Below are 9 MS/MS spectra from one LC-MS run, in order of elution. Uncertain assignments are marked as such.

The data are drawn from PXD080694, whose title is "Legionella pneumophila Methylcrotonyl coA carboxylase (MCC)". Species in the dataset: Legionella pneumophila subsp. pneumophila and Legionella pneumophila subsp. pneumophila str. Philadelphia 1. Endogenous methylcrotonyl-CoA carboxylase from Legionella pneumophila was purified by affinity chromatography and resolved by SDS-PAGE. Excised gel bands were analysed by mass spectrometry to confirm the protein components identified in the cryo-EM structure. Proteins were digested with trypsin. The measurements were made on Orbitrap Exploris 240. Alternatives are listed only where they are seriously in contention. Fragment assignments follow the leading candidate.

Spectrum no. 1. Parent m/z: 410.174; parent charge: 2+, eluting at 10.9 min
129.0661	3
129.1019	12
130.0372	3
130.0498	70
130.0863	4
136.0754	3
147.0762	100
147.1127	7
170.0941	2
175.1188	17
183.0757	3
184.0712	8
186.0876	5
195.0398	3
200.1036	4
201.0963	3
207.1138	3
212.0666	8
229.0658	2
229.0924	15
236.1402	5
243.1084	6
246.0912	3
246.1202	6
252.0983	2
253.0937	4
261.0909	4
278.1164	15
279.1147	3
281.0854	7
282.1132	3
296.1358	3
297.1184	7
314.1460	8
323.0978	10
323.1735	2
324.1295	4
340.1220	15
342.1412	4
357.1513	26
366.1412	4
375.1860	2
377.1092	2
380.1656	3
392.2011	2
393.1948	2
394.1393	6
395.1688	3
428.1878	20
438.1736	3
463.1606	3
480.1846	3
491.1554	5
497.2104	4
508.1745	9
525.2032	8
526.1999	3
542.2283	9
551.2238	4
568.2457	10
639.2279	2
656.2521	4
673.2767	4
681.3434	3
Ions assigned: 129.0661 is y1-H2O, 130.0498 is y1-NH3, 147.0762 is y1, 186.0876 is int AN, 200.1036 is int QA, 201.0963 is a2, 212.0666 is b2-NH3, 229.0924 is b2, 243.1084 is int NQ, 246.0912 is int NM, 261.0909 is y2-NH3, 278.1164 is y2, 314.1460 is int NQA, 340.1220 is b3-NH3, 357.1513 is b3, 428.1878 is b4, 525.2032 is b5-NH3, 542.2283 is b5, 673.2767 is b6
Interpretation: NNQANMQ
Match probability: 95%
Intensity explained: 61% | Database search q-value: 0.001 | From protein: Propionyl CoA carboxylase beta subunit (lpg1827, Q5ZUH1) | Taxon: Legionella pneumophila | Precursor neutral mass: 818.333 Da | Cleavage: one end was not made by the enzyme

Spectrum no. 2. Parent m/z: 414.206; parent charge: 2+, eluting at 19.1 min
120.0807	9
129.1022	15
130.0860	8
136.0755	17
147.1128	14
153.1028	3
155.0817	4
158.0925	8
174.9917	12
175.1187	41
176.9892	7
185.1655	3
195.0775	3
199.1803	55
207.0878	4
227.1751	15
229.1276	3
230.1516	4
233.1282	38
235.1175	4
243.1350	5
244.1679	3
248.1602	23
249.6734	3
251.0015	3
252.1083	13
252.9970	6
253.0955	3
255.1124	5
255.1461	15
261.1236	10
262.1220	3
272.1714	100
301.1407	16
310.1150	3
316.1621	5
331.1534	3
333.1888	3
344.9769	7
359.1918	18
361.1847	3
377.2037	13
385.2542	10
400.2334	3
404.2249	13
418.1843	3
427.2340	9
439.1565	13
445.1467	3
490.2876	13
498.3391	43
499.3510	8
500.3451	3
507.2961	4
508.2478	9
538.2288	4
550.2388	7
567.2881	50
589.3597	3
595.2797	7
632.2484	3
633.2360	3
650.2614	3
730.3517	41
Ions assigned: 136.0755 is imm. Y, 158.0925 is y1-NH3, 175.1187 is y1, 229.1276 is y2-NH3, 233.1282 is a2, 261.1236 is b2, 316.1621 is y3-NH3, 333.1888 is y3, 404.2249 is y4, 567.2881 is y5, 730.3517 is y6
Interpretation: PYYASAR
Match probability: 98%
Intensity explained: 29% | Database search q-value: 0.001 | From protein: Propionyl CoA carboxylase beta subunit (lpg1827, Q5ZUH1) | Taxon: Legionella pneumophila | Precursor neutral mass: 826.397 Da | Cleavage: one end was not made by the enzyme

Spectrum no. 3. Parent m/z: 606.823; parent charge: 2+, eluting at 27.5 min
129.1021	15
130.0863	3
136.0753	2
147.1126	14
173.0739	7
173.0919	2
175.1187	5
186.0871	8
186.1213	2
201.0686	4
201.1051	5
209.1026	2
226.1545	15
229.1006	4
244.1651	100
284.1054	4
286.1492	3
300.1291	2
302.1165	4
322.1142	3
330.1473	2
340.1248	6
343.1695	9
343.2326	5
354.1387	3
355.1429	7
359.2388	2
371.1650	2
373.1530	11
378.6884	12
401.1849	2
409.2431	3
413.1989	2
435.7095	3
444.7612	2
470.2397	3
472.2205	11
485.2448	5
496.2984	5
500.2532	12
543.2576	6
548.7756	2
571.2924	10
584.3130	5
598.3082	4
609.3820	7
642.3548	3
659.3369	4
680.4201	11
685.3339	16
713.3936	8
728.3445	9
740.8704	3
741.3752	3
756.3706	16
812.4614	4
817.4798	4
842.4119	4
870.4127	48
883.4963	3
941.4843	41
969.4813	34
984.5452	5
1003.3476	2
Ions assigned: nothing assigned
Interpretation: unknown
Precursor neutral mass: 1211.631 Da

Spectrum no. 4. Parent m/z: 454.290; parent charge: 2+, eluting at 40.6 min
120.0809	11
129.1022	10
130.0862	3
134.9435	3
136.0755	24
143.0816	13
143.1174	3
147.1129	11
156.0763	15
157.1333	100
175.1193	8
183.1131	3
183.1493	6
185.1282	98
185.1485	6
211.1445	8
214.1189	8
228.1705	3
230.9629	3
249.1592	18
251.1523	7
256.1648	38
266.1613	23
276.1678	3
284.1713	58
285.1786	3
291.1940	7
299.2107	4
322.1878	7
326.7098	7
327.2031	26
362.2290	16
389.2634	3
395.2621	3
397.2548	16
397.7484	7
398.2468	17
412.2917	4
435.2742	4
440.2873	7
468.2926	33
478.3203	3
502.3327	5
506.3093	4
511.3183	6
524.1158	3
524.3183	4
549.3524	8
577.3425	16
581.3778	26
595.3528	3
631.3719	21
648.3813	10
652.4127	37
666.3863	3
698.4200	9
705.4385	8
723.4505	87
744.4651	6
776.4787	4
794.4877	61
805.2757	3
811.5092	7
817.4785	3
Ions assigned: 129.1022 is y1-H2O, 130.0862 is y1-NH3, 143.0816 is int AA, 147.1129 is y1, 157.1333 is a2, 185.1282 is b2, 214.1189 is int AAA, 228.1705 is a3, 251.1523 is int LH, 256.1648 is b3, 266.1613 is y2-H2O, 284.1713 is y2, 291.1940 is y5++, 322.1878 is int ALH, 326.7098 is y6++, 327.2031 is b4, 362.2290 is y7++, 397.2548 is y3, 397.7484 is y8++, 412.2917 is a5, 435.2742 is int IALH, 440.2873 is b5, 468.2926 is y4, 511.3183 is b6, 581.3778 is y5, 652.4127 is y6, 723.4505 is y7, 794.4877 is y8
Interpretation: IAAAIALHK
Match probability: 99%
Intensity explained: 74% | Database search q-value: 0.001 | From protein: Biotin carboxylase (lpg2664, Q5ZS55) | Taxon: Legionella pneumophila | Precursor neutral mass: 906.565 Da | Cleavage: one end was not made by the enzyme

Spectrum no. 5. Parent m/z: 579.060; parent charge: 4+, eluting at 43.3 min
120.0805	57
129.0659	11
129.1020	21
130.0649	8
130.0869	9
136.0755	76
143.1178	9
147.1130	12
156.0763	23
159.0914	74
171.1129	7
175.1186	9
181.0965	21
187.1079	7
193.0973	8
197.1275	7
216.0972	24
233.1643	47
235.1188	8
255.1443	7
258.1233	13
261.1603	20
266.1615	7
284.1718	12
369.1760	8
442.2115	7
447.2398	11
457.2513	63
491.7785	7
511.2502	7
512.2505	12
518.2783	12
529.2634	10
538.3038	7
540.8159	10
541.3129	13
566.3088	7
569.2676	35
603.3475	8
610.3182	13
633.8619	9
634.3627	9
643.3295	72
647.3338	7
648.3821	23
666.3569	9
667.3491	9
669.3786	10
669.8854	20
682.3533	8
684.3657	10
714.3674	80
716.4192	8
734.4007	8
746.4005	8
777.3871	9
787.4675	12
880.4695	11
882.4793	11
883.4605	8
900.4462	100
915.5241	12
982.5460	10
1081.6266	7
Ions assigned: 129.1020 is y1-H2O, 130.0869 is y1-NH3, 136.0755 is imm. Y, 147.1130 is y1, 266.1615 is y2-H2O, 284.1718 is y2, 538.3038 is b5-H2O, 540.8159 is y9++, 541.3129 is y9++ isotope, 610.3182 is b6-NH3, 633.8619 is y11++, 634.3627 is y11++ isotope, 666.3569 is b7-H2O, 669.3786 is y12++, 684.3657 is b7, 882.4793 is y7
Interpretation: QIVTNAGYEASVVVNK[Carbamidomethyl]VAEHK
Match probability: 30%
Runners-up: QIVTNAGYEASVVVNKVAE[Carbamidomethyl]HK, probability 5%; none of these, probability 65%
Localization is not certain.
Precursor neutral mass: 2312.211 Da

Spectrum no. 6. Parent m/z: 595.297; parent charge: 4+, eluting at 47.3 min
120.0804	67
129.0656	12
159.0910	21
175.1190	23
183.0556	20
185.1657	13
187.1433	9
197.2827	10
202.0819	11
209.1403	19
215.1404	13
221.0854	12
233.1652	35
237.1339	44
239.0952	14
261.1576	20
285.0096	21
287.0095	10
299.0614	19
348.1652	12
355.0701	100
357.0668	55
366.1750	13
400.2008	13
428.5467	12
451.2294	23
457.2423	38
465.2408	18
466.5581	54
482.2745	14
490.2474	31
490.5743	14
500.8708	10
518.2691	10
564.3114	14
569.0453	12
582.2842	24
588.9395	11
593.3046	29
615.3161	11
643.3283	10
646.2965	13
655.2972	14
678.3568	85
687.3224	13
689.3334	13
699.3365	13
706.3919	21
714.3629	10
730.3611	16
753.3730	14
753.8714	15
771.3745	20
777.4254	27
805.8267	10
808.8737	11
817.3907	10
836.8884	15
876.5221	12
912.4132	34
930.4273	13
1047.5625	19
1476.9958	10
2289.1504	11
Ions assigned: 120.0804 is imm. F, 175.1190 is y1, 209.1403 is a2, 237.1339 is b2, 348.1652 is b3-H2O, 366.1750 is b3, 451.2294 is y3, 465.2408 is b4, 564.3114 is y4, 593.3046 is b5, 643.3283 is b17+++, 678.3568 is y5, 706.3919 is b6, 771.3745 is y13++, 777.4254 is y6, 836.8884 is y14++, 1047.5625 is y9
Interpretation: HVEVQIMADNH[Carbamidomethyl]GNVVNLFER
Match probability: 50%
Runners-up: HVEVQIMAD[Carbamidomethyl]NHGNVVNLFER, probability 25%; none of these, probability 25%
Localization is not certain.
Precursor neutral mass: 2377.159 Da

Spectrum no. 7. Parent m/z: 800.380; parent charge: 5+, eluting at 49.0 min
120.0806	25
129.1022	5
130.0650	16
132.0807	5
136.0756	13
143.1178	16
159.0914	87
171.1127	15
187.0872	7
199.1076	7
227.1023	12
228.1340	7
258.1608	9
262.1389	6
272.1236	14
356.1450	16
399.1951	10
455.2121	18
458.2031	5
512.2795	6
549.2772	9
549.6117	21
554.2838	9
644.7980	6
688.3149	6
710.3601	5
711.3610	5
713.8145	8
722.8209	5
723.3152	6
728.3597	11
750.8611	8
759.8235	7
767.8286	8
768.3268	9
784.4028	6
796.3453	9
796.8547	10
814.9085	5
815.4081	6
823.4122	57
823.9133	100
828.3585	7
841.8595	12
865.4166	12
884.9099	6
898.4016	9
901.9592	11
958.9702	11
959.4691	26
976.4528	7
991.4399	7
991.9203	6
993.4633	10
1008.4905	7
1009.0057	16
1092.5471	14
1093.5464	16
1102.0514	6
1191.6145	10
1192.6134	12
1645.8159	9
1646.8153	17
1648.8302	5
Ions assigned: 120.0806 is imm. F, 129.1022 is y1-H2O, 136.0756 is imm. Y, 143.1178 is a2, 159.0914 is imm. W, 171.1127 is b2, 199.1076 is int PE-CO, 227.1023 is int PE, 228.1340 is b3, 262.1389 is y2, 272.1236 is int VDG, 356.1450 is int PEE, 399.1951 is y3, 455.2121 is int VPEE, 458.2031 is int WVDG, 512.2795 is y4, 549.2772 is y14+++, 549.6117 is y14+++ isotope, 554.2838 is int PEEVV, 710.3601 is y12++, 728.3597 is y6, 767.8286 is b14++, 768.3268 is b14++ isotope, 814.9085 is y14-NH3++, 815.4081 is y14-NH3++ isotope, 823.4122 is y14++, 823.9133 is y14++ isotope, 865.4166 is y7, 958.9702 is y17++, 959.4691 is y17++ isotope, 976.4528 is y8-NH3, 993.4633 is y8, 1008.4905 is y18++, 1092.5471 is y9, 1093.5464 is y9 isotope, 1191.6145 is y10, 1192.6134 is y10 isotope, 1645.8159 is y14, 1646.8153 is y14 isotope
Interpretation: VAGYGM[Oxidation]IEHGQQSC[Carbamidomethyl]FLWVDGVPEEVVVQHSELHDK isolated at M+2
Match probability: 55%
Runners-up: VAGYGMIEHGQQSC[Carbamidomethyl]FLW[Oxidation]VDGVPEEVVVQHSELHDK isolated at M+2, probability 25%; none of these, probability 20%
Localization is not certain.
Precursor neutral mass: 3996.864 Da (M+2 peak)

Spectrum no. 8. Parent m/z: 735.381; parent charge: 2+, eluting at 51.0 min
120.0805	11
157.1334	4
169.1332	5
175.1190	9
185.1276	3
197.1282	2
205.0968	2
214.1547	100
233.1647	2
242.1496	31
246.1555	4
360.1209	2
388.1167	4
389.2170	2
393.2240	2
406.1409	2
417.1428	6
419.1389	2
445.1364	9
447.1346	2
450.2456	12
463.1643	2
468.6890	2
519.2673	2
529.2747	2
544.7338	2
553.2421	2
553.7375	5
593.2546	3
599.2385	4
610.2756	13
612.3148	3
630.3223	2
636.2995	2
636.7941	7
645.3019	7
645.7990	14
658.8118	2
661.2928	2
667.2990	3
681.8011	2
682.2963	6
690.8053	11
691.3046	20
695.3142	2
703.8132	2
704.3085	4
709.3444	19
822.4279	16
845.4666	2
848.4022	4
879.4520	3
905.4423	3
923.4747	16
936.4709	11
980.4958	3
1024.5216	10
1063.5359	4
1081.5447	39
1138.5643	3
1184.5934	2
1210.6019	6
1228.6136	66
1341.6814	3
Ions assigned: 120.0805 is imm. F, 175.1190 is y1, 205.0968 is int FG, 214.1547 is a2, 242.1496 is b2, 246.1555 is y2, 389.2170 is b3, 393.2240 is y3, 450.2456 is y4, 529.2747 is b5-H2O, 593.2546 is y5-NH3, 610.2756 is y5, 630.3223 is b6-H2O, 709.3444 is y6, 822.4279 is y7, 923.4747 is y8, 1024.5216 is y9, 1063.5359 is y10-H2O, 1081.5447 is y10, 1210.6019 is y11-H2O, 1228.6136 is y11
Interpretation: [Carbamidomethyl]-ALFGTTLVC[Carbamidomethyl]GFAR
Match probability: 65%
Runners-up: none of these, probability 35%
Precursor neutral mass: 1468.747 Da

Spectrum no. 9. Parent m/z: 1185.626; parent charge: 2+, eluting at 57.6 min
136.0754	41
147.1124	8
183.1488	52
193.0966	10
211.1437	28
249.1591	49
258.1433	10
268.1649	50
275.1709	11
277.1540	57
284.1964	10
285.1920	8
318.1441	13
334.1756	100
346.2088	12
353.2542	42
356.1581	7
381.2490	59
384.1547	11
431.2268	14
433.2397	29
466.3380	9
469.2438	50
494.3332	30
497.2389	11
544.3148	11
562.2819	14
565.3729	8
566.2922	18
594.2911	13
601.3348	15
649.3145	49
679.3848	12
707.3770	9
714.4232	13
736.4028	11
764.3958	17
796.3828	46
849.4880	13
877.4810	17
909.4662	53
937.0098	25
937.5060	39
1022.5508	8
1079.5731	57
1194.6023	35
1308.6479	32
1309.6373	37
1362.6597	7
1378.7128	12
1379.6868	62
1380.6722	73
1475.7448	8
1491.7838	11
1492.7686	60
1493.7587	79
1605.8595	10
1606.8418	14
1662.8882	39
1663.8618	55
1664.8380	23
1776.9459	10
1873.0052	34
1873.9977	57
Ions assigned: 136.0754 is imm. Y, 147.1124 is y1, 183.1488 is int PI-CO, 211.1437 is int PI, 249.1591 is a2, 258.1433 is y2-NH3, 268.1649 is int PIG, 275.1709 is y2, 277.1540 is b2, 284.1964 is int IGI, 318.1441 is int GYP, 334.1756 is b3, 346.2088 is y3, 381.2490 is int PIGI, 384.1547 is int YGY, 431.2268 is int GYPI, 433.2397 is y4, 469.2438 is a4, 494.3332 is int PIGII, 497.2389 is b4, 562.2819 is y5, 565.3729 is int PIGIIA, 594.2911 is b5, 649.3145 is y6, 679.3848 is a6, 707.3770 is b6, 736.4028 is a7, 764.3958 is b7, 796.3828 is y7, 849.4880 is a8, 877.4810 is b8, 909.4662 is y8, 937.0098 is y18++, 937.5060 is y18++ isotope, 1022.5508 is y9, 1079.5731 is y10, 1194.6023 is y11, 1308.6479 is y12, 1362.6597 is y13-NH3, 1379.6868 is y13, 1475.7448 is y14-NH3, 1492.7686 is y14, 1605.8595 is y15, 1873.0052 is y18, 1873.9977 is y18 isotope
Interpretation: LYGYPIGIIANN[Deamidated]GILFSESAQK isolated at M+1
Match probability: 90%
Intensity explained: 73% | From protein: Propionyl CoA carboxylase beta subunit (lpg1827, Q5ZUH1) | Taxon: Legionella pneumophila | Precursor neutral mass: 2369.237 Da (M+1 peak)